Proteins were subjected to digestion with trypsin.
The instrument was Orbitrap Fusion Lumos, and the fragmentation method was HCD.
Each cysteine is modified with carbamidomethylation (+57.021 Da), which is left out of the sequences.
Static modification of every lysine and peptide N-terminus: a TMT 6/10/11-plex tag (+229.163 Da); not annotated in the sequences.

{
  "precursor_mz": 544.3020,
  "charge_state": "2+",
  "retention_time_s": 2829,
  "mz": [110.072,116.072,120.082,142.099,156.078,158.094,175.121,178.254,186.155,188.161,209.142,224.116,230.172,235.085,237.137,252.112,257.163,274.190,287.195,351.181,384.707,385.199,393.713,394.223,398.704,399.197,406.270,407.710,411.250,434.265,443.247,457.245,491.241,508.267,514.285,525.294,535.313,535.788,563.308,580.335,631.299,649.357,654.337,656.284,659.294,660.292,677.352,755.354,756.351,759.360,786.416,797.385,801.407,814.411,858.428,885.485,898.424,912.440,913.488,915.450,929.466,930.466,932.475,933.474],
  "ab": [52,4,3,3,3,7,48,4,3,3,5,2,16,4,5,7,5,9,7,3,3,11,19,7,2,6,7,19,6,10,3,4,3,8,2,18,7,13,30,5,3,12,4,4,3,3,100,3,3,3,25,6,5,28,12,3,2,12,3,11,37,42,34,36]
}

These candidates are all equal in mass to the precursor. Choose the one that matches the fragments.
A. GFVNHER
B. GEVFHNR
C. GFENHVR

The answer is GFENHVR, option C.

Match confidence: confident, 99%
Annotation: 110.07 = immonium H, 120.08 = immonium F, 158.09 = y1-NH3, 175.12 = y1, 209.14 = int HV-CO, 224.12 = int NH-CO, 230.17 = intact tag, 237.14 = int HV, 252.11 = int NH, 257.16 = y2-NH3, 274.19 = y2, 287.20 = b1, 351.18 = int NHV, 394.22 = y3-NH3, 398.70 = b5-H2O 2+, 399.20 = b5-NH3 2+, 406.27 = a2, 407.71 = b5 2+, 411.25 = y3, 434.27 = b2, 457.25 = b6 2+, 508.27 = y4-NH3, 525.29 = y4, 535.31 = a3, 535.79 = parent-NH3 2+, 563.31 = b3, 649.36 = a4, 654.34 = y5, 677.35 = b4, 786.42 = a5, 797.39 = b5-NH3, 801.41 = y6, 814.41 = b5, 885.49 = a6, 913.49 = b6